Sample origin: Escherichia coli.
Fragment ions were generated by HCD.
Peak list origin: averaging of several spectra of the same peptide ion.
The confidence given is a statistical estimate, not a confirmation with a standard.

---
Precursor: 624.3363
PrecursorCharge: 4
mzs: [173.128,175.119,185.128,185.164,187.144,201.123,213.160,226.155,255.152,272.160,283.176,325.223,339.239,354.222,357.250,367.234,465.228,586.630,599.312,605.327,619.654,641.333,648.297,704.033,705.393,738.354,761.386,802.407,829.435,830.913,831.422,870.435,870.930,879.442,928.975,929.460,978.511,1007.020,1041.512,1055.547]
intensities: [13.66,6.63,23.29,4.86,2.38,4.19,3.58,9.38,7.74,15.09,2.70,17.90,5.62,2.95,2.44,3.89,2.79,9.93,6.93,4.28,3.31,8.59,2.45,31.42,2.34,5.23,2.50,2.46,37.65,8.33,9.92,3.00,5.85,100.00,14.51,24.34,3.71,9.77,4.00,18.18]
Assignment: LASLPGVVPGKYDRPN[Deamidated]GC[Carbamidomethyl]LLNPR
P(correct): 98%
Mods: deamidation on N16 and carbamidomethylation on C18
Molecular formula: C110H180N32O32S
Calculated monoisotopic mass: 2493.3162 Da
Intensity explained: 77%
Protein match: Dipeptide transport ATP-binding protein DppD (dppD, P0AAG0)
Protein's organism: Escherichia coli
Fragment ions: int SL-CO = 173.128; y1 = 175.119; b2 = 185.128; int SL = 201.123; b3 = 272.160; int PGK = 283.176; b4-H2O = 367.234; y15^3 = 586.630; y10^2 = 599.312; y16^3 = 619.654; y19^3 = 704.033; y12^2 = 738.354; y13^2 = 802.407; y7 = 829.435; y14^2 = 830.913; y14^2 iso1 = 831.422; y15-H2O^2 = 870.435; y15-NH3^2 = 870.930; y15^2 = 879.442; y16^2 = 928.975; y17^2 = 978.511; y18^2 = 1007.020; y9 = 1041.512; y19^2 = 1055.547